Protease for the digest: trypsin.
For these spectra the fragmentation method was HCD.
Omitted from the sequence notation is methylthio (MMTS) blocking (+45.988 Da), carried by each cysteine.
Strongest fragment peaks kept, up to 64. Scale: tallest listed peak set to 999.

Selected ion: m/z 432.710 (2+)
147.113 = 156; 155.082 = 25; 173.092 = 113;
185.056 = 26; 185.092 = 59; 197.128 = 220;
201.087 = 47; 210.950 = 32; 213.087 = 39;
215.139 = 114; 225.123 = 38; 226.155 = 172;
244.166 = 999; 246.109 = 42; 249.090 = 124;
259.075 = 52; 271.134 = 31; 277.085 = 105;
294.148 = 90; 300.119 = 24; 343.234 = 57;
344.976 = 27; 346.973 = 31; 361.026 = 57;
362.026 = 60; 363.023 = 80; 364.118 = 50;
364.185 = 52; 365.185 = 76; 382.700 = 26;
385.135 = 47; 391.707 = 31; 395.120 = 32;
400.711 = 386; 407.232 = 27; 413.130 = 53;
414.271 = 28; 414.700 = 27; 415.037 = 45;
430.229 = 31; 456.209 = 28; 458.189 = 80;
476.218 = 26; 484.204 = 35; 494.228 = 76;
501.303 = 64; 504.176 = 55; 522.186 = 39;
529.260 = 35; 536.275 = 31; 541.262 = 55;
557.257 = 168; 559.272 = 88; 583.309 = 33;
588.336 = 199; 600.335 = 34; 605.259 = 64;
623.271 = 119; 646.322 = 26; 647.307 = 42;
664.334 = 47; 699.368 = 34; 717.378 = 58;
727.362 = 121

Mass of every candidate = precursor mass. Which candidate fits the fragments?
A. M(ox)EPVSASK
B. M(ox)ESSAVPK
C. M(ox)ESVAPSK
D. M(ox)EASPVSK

B, peptide M(ox)ESSAVPK. b and y ions matched to peaks: 4 for A, 10 for B, 6 for C and 4 for D.

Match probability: 0.99
What each peak is:
y1 147.113
b2-CH4SO 213.087
y2-H2O 226.155
y2 244.166
internal SSA 246.109
a2 249.090
b2-H2O 259.075
b2 277.085
b3-CH4SO 300.119
y3 343.234
b3 364.118
precursor-CH4SO++ 400.711
y4 414.271
b5-CH4SO 458.189
y5 501.303
b5-H2O 504.176
b5 522.186
b6-CH4SO 557.257
y6 588.336
y7-H2O 699.368
y7 717.378